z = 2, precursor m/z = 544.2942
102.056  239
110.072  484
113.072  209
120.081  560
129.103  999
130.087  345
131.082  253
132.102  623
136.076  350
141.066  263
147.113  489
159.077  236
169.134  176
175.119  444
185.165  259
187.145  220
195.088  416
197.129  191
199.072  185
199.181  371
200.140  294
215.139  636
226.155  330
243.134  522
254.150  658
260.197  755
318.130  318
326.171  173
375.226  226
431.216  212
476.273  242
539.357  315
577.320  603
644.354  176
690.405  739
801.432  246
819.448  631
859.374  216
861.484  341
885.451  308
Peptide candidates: no confident match
Precursor neutral mass: 1086.574 Da

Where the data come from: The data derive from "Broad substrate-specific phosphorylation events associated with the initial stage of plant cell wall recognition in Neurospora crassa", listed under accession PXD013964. The sample was obtained from Neurospora crassa. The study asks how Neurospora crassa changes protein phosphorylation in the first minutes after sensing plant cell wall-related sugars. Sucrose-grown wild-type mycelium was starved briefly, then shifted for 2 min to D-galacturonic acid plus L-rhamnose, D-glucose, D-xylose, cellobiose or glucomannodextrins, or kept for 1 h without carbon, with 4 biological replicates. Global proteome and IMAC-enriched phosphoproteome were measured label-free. Sample conditions: strain: FGSC 2489; genotype: wild type; medium: Vogel's salts, pre-grown on 2% sucrose; treatment: cellobiose; dose: 0.5%; time: 2 minute. Protease for the digest: trypsin. The measurements were made on Q Exactive.